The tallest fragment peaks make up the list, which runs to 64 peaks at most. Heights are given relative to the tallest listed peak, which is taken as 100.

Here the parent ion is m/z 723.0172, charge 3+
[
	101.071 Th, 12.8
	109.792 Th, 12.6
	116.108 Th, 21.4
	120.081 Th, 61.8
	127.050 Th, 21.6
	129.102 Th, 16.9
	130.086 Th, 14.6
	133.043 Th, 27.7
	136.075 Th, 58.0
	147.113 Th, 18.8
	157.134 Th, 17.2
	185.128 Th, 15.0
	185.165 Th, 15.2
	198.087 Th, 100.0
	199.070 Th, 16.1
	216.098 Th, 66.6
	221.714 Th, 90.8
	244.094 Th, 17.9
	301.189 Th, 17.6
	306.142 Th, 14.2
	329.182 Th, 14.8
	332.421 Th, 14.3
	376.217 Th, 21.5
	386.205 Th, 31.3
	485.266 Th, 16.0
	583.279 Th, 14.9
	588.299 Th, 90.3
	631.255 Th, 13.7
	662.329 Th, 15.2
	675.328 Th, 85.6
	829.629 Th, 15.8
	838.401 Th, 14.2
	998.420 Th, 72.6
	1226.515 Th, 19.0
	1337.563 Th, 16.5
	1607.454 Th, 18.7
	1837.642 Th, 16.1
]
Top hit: (carb)-TAIGNTLVQDIC(cam)YSPDTQK
Probability correct: 99%
Error: +1.6 ppm; Backbone bonds with an ion: 10 of 18; Protein: Phenazine biosynthesis-like domain-containing protein (PBLD, P30039); Protein positions: 142-160; Species: Homo sapiens; Neutral mass: 2166.030 Da
Annotation: 101.071 is Imm-Q, 129.102 is y(1)-H2O+, 130.086 is y(1)-NH3+, 133.043 is Imm-C(cam), 136.075 is Imm-Y, 147.113 is y(1)+, 157.134 is internal AI-CO, 185.128 is internal AI, 198.087 is b(2)-H2O+, 216.098 is b(2)+, 244.094 is internal QD, 301.189 is a(3)+, 329.182 is b(3)+, 376.217 is y(3)+, 386.205 is b(4)+, 583.279 is b(6)-H2O+, 588.299 is y(5)+, 675.328 is y(6)+, 838.401 is y(7)+, 998.420 is y(8)+, 1226.515 is y(10)+, 1337.563 is y(11)-NH3+

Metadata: Organism(s): Homo sapiens. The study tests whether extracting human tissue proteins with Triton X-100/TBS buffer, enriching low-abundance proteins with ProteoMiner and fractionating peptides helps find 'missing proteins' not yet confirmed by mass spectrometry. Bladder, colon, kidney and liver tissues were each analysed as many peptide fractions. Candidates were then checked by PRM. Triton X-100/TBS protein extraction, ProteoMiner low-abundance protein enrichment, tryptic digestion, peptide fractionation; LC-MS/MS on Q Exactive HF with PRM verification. Sample details: material: liver tissue; method: LC-MS/MS, Q Exactive HF. enzyme=trypsin. Fragmentation method: HCD.